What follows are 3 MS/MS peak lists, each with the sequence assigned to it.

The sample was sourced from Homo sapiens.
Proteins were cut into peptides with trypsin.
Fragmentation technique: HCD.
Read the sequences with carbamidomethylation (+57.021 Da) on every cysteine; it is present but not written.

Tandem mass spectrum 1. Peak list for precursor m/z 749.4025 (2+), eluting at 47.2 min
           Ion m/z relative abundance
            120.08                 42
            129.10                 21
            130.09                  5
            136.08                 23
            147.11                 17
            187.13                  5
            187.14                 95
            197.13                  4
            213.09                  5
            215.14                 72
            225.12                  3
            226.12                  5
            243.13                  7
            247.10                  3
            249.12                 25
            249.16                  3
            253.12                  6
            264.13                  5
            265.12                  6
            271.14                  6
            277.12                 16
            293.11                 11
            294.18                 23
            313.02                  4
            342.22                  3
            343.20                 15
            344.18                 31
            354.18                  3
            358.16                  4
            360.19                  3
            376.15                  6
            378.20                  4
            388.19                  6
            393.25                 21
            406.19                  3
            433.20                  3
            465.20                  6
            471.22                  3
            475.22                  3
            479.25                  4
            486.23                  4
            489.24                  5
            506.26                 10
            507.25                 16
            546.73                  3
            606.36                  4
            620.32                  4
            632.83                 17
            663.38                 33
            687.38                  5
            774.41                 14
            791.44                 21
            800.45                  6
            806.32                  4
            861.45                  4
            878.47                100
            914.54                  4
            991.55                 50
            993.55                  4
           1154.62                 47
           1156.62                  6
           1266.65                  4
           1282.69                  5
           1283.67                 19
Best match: TLQ(deam)YLSQGNVVFK
Confidence: firm
Not ruled out: nothing close
Source protein: Small ribosomal subunit protein mS25 (MRPS25, P82663)
Species: Homo sapiens
Ions assigned:
- 120.08: imm F
- 129.10: y1-H2O+
- 130.09: y1-NH3+
- 136.08: imm Y
- 147.11: y1+
- 187.14: a2+
- 197.13: b2-H2O+
- 215.14: b2+
- 243.13: LQ(deam) internal
- 265.12: Q(deam)Y-CO internal
- 271.14: GNV internal
- 293.11: Q(deam)Y internal
- 294.18: y2+
- 344.18: b3+
- 393.25: y3+
- 479.25: a4+
- 489.24: b4-H2O+
- 507.25: b4+
- 606.36: y5+
- 620.32: b5+
- 663.38: y6+
- 774.41: y7-NH3+
- 791.44: y7+
- 861.45: y8-NH3+
- 878.47: y8+
- 991.55: y9+
- 1154.62: y10+
- 1266.65: y11-NH3+
- 1283.67: y11+

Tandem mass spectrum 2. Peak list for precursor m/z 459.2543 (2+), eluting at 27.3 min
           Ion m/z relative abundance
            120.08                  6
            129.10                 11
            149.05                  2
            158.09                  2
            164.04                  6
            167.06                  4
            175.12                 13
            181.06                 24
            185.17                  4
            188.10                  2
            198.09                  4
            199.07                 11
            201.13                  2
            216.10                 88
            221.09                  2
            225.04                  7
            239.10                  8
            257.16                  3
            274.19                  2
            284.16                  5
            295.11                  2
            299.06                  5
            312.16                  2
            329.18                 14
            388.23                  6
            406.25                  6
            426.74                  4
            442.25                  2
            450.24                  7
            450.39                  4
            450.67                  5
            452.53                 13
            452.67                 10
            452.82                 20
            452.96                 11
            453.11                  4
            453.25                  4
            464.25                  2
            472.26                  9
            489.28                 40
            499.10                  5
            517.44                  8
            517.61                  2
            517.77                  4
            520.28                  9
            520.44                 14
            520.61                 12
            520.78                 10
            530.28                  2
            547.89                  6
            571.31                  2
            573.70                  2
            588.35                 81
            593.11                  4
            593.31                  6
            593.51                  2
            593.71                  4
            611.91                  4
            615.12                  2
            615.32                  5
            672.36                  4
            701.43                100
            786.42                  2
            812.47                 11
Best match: SQIVTNVR at M+1
Confidence: good
Not ruled out: nothing close
Source protein: Heat shock 70 kDa protein 4L (HSPA4L, O95757)
Species: Homo sapiens
Ions assigned:
- 158.09: y1-NH3+
- 175.12: y1+
- 188.10: a2+
- 198.09: b2-H2O+
- 199.07: b2-NH3+
- 201.13: VT internal
- 216.10: b2+
- 257.16: y2-NH3+
- 274.19: y2+
- 312.16: b3-NH3+
- 329.18: b3+
- 388.23: y3+
- 406.25: y7-H2O++
- 472.26: y4-NH3+
- 489.28: y4+
- 588.35: y5+
- 701.43: y6+
- 812.47: y7-NH3+

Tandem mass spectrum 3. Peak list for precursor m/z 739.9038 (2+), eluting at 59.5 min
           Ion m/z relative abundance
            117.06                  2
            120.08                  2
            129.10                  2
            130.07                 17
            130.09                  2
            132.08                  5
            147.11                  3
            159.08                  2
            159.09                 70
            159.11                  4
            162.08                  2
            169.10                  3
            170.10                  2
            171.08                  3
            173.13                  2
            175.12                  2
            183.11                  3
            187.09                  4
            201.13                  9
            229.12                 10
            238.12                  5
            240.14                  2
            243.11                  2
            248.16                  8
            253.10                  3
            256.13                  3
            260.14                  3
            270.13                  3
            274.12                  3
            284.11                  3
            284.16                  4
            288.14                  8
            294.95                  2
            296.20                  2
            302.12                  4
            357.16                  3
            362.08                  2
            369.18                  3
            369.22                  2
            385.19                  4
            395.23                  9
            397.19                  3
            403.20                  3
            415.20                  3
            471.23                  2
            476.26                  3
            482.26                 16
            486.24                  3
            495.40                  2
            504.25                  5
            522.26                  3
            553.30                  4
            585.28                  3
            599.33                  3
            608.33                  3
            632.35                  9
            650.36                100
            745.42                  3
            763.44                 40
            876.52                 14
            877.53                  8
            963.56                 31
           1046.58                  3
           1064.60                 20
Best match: LN(deam)WTSLLPASFTK
Confidence: firm
Not ruled out: nothing close
Source protein: Neutral cholesterol ester hydrolase 1 (NCEH1, Q6PIU2)
Species: Homo sapiens
Ions assigned:
- 120.08: imm F
- 129.10: y1-H2O+
- 130.09: y1-NH3+
- 147.11: y1+
- 159.08: AS internal
- 159.09: imm W
- 169.10: PA internal
- 201.13: a2+
- 229.12: b2+
- 238.12: PAS-H2O internal
- 248.16: y2+
- 256.13: PAS internal
- 260.14: WT-CO internal
- 270.13: WT-H2O internal
- 274.12: N(deam)W-CO internal
- 288.14: WT internal
- 302.12: N(deam)W internal
- 395.23: y3+
- 397.19: b3-H2O+
- 403.20: PASF internal
- 415.20: b3+
- 482.26: y4+
- 504.25: PASFT internal
- 553.30: y5+
- 585.28: b5-H2O+
- 632.35: y6-H2O+
- 650.36: y6+
- 745.42: y7-H2O+
- 763.44: y7+
- 876.52: y8+
- 963.56: y9+
- 1064.60: y10+